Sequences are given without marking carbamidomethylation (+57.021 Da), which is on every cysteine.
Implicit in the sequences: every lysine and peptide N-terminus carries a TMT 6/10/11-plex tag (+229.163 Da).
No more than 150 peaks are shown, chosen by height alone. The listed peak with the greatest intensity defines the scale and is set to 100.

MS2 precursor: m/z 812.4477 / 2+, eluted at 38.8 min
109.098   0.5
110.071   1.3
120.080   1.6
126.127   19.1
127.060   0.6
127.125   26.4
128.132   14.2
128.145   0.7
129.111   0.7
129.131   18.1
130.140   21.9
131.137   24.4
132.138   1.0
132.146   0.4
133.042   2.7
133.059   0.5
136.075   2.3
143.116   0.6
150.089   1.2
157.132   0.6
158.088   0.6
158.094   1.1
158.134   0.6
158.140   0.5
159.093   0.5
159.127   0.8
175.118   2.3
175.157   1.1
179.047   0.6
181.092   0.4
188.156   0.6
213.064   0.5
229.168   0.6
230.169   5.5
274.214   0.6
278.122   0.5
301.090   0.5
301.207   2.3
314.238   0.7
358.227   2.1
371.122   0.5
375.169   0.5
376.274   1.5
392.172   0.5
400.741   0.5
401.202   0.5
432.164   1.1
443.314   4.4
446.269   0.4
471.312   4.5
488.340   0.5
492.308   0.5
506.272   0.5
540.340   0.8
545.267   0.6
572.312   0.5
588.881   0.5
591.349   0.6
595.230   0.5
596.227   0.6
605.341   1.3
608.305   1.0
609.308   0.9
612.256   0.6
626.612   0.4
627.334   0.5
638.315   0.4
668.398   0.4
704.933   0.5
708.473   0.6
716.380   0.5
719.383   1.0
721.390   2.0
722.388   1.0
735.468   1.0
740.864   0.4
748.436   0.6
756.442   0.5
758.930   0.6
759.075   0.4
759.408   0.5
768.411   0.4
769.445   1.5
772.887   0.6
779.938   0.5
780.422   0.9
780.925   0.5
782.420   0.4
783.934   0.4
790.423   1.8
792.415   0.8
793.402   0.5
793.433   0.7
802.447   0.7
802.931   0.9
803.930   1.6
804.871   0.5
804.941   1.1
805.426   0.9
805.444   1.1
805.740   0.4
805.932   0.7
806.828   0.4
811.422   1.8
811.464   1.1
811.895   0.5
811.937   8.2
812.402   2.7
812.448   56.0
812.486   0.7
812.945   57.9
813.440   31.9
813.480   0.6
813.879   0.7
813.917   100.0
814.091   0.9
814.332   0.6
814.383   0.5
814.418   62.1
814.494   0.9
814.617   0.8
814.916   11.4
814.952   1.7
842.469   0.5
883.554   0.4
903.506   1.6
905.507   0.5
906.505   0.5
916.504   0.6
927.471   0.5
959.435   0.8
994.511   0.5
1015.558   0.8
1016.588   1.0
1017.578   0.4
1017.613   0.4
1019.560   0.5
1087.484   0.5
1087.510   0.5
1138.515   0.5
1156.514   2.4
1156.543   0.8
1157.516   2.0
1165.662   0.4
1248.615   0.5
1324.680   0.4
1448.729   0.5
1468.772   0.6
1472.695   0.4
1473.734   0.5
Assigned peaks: y(1) 376.27 | y(3) 605.34 | y(4) 719.38 | y(5) 790.42 | y(6) 903.51 | y(7) 1016.59 | b(1) 301.21 | b(3) 608.31 | b(4) 721.39 | b(6) 905.51 | b(7) 1019.56 | b(9) 1248.62 | precursor-NH3^2 803.93 | precursor^2 812.45 | immonium F 120.08 | immonium C(cam) 133.04 | cleaved tag 230.17 | reporter ion 126.13 | reporter ion 127.13 | reporter ion 128.13 | reporter ion 129.13 | reporter ion 130.14 | reporter ion 131.14 | b(4) 13C 722.39 | precursor^2 13C 812.95 | precursor^2 13C2 813.44 | b(6) 13C 906.51
Top hit: ACFLIANNDK
How sure: 0.99
PTMs: only the fixed ones; Cleavages seen: 7 of 9; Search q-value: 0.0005; Precursor neutral mass: 1622.881 Da; Order taken from the database: C2-F3, N8-D9

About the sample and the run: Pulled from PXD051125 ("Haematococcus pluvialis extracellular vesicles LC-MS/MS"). Sample conditions: organism: Haematococcus pluvialis; material: extracellular vesicles from culture medium; treatment: high light (350 µmol/m2/s) and sodium acetate (45 mM) stress; extract: exosome protein extraction kit, tryptic peptides; method: TMT labelling, HPLC fractionation, LC-MS/MS. Cleaved with trypsin.